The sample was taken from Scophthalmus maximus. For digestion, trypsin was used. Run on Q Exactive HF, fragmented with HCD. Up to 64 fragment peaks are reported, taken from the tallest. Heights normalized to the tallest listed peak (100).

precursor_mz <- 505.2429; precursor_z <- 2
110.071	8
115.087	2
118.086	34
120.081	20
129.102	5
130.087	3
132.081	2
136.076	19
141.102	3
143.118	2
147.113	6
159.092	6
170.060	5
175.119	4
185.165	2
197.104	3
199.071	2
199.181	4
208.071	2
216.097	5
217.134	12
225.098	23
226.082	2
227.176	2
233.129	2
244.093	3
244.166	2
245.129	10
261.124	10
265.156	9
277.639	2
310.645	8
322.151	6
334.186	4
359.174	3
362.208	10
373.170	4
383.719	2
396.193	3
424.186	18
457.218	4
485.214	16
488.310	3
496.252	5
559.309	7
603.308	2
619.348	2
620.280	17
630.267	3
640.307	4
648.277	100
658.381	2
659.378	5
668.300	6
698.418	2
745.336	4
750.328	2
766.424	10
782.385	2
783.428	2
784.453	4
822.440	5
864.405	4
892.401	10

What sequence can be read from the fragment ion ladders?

Converting the precursor at m/z 505.2429 (2+) to neutral mass gives 1008.471 Da.

From the C-terminus, the y series, with water plus one proton (19.018) as its origin:
y1 118.086: +99.068 = V
y2 265.156: +147.070 = F
y3 362.208: +97.052 = P
Last y -> MH+ (whole peptide): 647.27 = an unassigned stretch

The b series goes from the N-terminus, and its starting value is a proton (1.007):
b2 225.098: +224.091 = perhaps H + S (order unknown)
b3 322.151: +97.053 = P
b4 485.214: +163.063 = Y
b5 648.277: +163.063 = Y
b6 745.336: +97.059 = P
b7 892.401: +147.065 = F
The whole peptide (MH+ - H2O) lies 99.07 above the last b ion, matching V

These steps get as far as (224.091 Da)PYYPFV, leaving the gaps open.

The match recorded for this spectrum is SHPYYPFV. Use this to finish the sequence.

- SH: calculated 224.091, observed 224.091
Calculated mass 1008.471 Da; observed 1008.471 Da.

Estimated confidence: 99%
Fragment ions: y1 118.086; y2 265.156; y3 362.208; b2 225.098; b3 322.151; b4 485.214; b5 648.277; b6 745.336; b6^2 373.170; b7 892.401; b5-H2O 630.267; a2 197.104; a4 457.218; a5 620.280; a7 864.405; int. PF-CO 217.134; int. PY-CO 233.129; int. PF 245.129; int. PY 261.124; int. PYY 424.186; imm H 110.071; imm F 120.081; imm Y 136.076